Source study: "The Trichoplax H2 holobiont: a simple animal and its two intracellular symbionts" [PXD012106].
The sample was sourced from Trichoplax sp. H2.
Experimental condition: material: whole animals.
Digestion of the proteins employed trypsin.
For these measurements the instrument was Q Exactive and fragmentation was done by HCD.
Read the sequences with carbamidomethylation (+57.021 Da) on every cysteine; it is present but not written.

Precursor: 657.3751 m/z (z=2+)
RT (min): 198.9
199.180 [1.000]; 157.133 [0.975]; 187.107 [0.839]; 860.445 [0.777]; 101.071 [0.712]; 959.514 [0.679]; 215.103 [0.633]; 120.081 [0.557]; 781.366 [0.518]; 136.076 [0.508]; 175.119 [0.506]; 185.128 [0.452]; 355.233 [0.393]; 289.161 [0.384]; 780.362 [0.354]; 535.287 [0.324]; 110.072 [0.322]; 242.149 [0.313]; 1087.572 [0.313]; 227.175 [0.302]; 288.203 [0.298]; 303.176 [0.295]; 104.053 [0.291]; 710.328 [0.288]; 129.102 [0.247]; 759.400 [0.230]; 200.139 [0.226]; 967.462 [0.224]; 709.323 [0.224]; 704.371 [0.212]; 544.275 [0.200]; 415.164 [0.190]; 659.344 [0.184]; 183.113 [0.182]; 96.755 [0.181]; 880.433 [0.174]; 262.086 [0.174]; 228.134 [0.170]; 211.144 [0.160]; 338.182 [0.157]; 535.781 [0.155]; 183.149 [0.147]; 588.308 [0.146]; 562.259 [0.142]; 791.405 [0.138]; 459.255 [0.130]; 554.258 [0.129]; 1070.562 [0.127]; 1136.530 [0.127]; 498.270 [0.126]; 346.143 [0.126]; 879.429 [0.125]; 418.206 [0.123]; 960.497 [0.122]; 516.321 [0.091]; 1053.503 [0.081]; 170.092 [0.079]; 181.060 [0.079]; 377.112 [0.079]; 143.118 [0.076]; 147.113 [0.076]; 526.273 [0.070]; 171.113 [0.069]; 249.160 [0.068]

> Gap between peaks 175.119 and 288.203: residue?
gap=113.084; residue=leucine or isoleucine (L/I); residue mass=113.084

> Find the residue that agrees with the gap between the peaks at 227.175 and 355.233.
The observed gap, 128.058, agrees with the residue mass of glutamine (Q), 128.059.

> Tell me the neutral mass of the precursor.
From (m/z − 1.00728) × 2 we get 1312.736 Da.

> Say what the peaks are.
a2 (199.180), y7 (860.445), Q immonium (101.071), y8 (959.514), y1 (175.119), b3 (355.233), y9-H2O^2+ (535.287), y9 (1087.572), b2 (227.175), y2 (288.203), y6 (759.400), y9-NH3^2+ (535.781)

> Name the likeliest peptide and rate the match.
LLQVTNEDLIR, probability 99%
Probably mixed in: DVMSVAFSADNR (2+), giving b2 (215.103), y2 (289.161), b3 (346.143), y5 (562.259), y6 (709.323), y7 (780.362), y8 (879.429)